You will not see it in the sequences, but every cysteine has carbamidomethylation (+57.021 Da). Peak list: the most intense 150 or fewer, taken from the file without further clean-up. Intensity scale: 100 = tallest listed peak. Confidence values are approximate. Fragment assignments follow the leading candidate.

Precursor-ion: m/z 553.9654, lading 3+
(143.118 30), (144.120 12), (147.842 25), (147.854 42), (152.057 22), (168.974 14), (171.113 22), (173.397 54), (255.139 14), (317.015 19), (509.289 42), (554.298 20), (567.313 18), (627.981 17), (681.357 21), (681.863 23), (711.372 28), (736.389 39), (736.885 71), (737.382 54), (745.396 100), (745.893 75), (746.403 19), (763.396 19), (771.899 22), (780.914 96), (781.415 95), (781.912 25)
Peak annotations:
143.118 a2
171.113 b2
509.289 y4
567.313 y10^2+
681.357 y12^2+
681.863 y12^2+ isotope
711.372 y6
736.389 y13-H2O^2+
736.885 y13-NH3^2+
737.382 y13-NH3^2+ isotope
745.396 y13^2+
745.893 y13^2+ isotope
771.899 y14-H2O^2+
780.914 y14^2+
781.415 y14^2+ isotope
781.912 y14^2+ 2nd isotope
Putative peptide: VAQEVHTALTTPQHK (confidence 90%)
Chemical formula: C72H118N22O23
Precursor mass error: +0.2 ppm
From protein: Serine proteasec (FEAC_10990, A0A0D8FY13)
Location: 379-393
Organism: Ferrimicrobium acidiphilum
Measured neutral mass: 1658.874 Da
Peptide ends: one end was not made by the enzyme
Order not fixed by the main ion series: E4-V5, H6-L9, P12-K15

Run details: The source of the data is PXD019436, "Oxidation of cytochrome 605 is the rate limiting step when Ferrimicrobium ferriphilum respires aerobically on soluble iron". This one is from Ferrimicrobium acidiphilum DSM 19497. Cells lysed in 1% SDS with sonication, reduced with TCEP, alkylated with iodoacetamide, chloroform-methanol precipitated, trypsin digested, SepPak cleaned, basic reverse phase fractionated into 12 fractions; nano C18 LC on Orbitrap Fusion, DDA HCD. Conditions of this sample: run type: fraction series; strain: DSM 19497; material: cells; fraction: basic reverse phase fraction 09. The protease used was trypsin. Instrument = Orbitrap Fusion; fragmentation = HCD.